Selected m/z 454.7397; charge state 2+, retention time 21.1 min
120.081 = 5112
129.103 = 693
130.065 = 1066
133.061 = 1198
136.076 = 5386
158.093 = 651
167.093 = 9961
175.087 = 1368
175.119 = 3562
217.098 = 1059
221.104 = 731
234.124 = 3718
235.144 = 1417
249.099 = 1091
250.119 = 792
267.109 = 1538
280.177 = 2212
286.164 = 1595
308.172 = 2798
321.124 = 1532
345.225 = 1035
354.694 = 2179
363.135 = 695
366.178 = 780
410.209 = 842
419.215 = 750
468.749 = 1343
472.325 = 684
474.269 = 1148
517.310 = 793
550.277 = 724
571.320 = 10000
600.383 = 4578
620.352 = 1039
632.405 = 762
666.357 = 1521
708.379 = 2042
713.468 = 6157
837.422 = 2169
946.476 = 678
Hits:
1. NYLLEEK | uncertain, 55%
2. M[+15.9949]KGTEGLR as its M+1 isotope | outside chance, 15%
3. none of these | outside chance, 30%
Observed mass: 907.465 Da
Peak annotations (top candidate):
- 129.103: y1-H2O+
- 250.119: a2+
- 136.076: Y immonium

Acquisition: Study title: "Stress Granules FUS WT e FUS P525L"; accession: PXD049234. Source species: Homo sapiens. Conditions of this sample: material: stress granule immunoprecipitate; genotype: FUS wild type; treatment: anti-GFP pull-down (GFP-G3BP1); stress: sodium arsenite 0.5 mM. Digestion was done with trypsin. MS instrument: Orbitrap Exploris 480 | fragmentation: HCD.